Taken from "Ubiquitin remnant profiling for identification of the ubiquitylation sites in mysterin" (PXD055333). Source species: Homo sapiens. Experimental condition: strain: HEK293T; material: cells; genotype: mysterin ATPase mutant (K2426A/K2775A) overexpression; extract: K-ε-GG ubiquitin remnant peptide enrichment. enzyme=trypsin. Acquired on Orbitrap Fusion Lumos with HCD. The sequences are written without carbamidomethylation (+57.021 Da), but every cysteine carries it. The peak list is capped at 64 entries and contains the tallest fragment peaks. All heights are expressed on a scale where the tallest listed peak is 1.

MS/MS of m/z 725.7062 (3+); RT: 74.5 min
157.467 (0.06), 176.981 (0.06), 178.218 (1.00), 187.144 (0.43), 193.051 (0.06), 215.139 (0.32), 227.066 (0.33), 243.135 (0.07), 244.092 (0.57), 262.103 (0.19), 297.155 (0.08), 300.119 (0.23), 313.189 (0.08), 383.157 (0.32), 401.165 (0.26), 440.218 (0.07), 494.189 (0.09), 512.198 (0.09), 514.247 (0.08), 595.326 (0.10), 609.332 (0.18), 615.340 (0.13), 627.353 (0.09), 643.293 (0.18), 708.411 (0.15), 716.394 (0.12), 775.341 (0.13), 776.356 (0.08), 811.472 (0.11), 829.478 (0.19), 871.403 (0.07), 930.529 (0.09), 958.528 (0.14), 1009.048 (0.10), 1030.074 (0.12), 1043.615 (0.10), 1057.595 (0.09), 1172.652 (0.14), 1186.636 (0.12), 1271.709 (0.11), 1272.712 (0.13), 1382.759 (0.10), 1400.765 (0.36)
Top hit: TLTGK(gg)TITLEVEPSDTIEN (0.99)
Modified residues: a diglycine remnant of ubiquitin on K5
Formula: C92H155N23O37
Calculated mass: 2174.0954 Da
Error: +0.6 ppm
Explained intensity: 55%
Backbone bonds with an ion: 10 of 18
Specificity: one end was not made by the enzyme
Order not shown by the fragments: T1-L2, T3-K5, P13-I17, E18-N19
Ions assigned:
- 187.14: a2
- 215.14: b2
- 243.14: LE internal
- 244.09: y2-H2O
- 262.10: y2
- 300.12: PSD internal
- 401.17: PSDT internal
- 514.25: PSDTI internal
- 615.34: b5
- 627.35: b11-H2O++
- 643.29: PSDTIE internal
- 716.39: b6
- 775.34: y7
- 811.47: b7-H2O
- 829.48: b7
- 930.53: b8
- 1043.62: b9
- 1172.65: b10
- 1271.71: b11
- 1272.71: b11 isotope
- 1382.76: b12-H2O
- 1400.77: b12